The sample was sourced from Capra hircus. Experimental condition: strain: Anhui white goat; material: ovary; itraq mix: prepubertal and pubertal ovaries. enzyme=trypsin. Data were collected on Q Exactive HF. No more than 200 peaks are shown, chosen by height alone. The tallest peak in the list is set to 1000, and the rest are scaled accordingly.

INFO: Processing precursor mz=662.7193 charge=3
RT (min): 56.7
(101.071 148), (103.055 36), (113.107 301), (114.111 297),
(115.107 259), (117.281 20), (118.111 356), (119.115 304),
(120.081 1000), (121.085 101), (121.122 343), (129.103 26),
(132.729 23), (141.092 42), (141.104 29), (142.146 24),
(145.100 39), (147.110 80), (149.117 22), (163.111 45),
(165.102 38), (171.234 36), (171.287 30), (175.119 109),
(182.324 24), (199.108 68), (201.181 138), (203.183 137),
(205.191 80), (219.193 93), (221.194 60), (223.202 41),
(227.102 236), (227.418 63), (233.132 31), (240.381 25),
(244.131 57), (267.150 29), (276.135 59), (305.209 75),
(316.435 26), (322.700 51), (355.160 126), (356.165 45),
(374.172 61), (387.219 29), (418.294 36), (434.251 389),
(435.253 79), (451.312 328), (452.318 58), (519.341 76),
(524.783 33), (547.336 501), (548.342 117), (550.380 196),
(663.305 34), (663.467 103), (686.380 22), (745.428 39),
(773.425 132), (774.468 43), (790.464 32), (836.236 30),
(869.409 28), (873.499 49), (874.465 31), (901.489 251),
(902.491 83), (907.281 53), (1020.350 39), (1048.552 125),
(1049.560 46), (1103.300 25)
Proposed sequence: (+304.21)-ELPEQFFQLVK(+304.21)
Assignment confidence: confident
Alternatives: -
Elemental formula: C80[13C]14H148N20[15N]2O24 | Calculated monoisotopic mass: 1985.1447 Da | Mass error: -4.4 ppm | Intensity explained: 60% | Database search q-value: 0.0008 | Neutral mass: 1985.136 Da | Order taken from the database: P3-E4, F7-L9
Ion assignments: 451.31 y1 | 550.38 y2 | 434.25 b1 | 547.34 b2 | 773.43 b4 | 901.49 b5 | 1048.55 b6 | 519.34 a2 | 745.43 a4 | 199.11 int PE-CO | 227.10 int PE | 355.16 int PEQ | 101.07 immonium Q | 305.21 whole tag | 113.11 tag reporter | 114.11 tag reporter | 115.11 tag reporter | 118.11 tag reporter | 119.12 tag reporter | 121.12 tag reporter | 356.17 int PEQ 13C | 435.25 b1 13C | 452.32 y1 13C | 548.34 b2 13C | 902.49 b5 13C | 1049.56 b6 13C